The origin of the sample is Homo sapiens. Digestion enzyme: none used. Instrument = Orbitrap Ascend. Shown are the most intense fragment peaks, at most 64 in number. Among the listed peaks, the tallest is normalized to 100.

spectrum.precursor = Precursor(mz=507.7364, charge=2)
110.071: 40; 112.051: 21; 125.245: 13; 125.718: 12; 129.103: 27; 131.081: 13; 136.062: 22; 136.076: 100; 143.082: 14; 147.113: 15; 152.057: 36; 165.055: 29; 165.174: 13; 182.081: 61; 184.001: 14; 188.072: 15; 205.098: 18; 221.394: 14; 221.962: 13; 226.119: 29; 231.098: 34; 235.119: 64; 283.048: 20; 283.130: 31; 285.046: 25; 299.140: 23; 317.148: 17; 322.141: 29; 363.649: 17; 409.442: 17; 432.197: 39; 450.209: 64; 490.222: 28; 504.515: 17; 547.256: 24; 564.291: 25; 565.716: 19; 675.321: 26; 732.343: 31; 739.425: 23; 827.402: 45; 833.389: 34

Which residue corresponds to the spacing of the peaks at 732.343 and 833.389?
Gap: 101.046 | Match: threonine (T) | Residue mass: 101.048

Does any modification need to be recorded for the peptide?
No, none.

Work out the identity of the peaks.
182.08: y1 | 283.13: y2 | 235.12: b2 | 450.21: b4 | 675.32: b6 | 732.34: b7 | 833.39: b8 | 322.14: y3-H2O | 432.20: b4-H2O | 226.12: int QP | 110.07: immonium H | 136.08: immonium Y

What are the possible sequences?
HPSQPQGTY
Assignment confidence: 99%

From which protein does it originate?
Chromodomain-helicase-DNA-binding protein 7 (CHD7, Q9P2D1), residues 382 to 390.

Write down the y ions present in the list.
y1 and y2.